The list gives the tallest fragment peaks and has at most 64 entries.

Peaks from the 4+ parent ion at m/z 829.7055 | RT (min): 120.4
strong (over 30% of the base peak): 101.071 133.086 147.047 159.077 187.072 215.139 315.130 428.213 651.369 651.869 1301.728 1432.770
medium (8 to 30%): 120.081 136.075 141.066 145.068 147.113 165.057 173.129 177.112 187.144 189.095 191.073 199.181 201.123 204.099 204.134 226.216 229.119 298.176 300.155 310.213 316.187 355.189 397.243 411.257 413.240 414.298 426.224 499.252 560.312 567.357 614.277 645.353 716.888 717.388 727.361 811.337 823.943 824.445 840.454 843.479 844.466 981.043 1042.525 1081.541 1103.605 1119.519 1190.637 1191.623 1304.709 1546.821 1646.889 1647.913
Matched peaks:
101.07,Q immonium
120.08,F immonium
147.11,y1
159.08,a2
173.13,internal LS-CO
187.07,b2
187.14,y3++
201.12,internal LS
215.14,internal TI
229.12,internal DI
298.18,internal TIT-H2O
300.16,internal IAD
315.13,b3
316.19,internal TIT
413.24,y6-H2O++
428.21,b4
499.25,b5
567.36,y4
614.28,b6
651.37,y10++
651.87,y10++ M+1
716.89,y11++
717.39,y11++ M+1
727.36,b7
823.94,y13++
824.45,y13++ M+1
840.45,b8
843.48,y6
1081.54,b11-H2O
1301.73,y10
1432.77,y11
1646.89,y13
Match: DAQIADILSTAGTVVTITIMPTFIFEH[+57.0215]IIK
Estimated confidence: likely
Alternatives: DAQIADILSTAGTVVTITIMPTFIFEHIIK[+57.0215] (unlikely)
Protein's organism: Mus musculus

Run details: Species listed for the study: Homo sapiens and Mus musculus. Experimental condition: strain: 4T1 (breast cancer cell line); material: exosomes from cell culture supernatant; extract: sequential ultracentrifugation, tryptic digest. Enzyme used for proteolysis: trypsin. Fragmentation technique: HCD.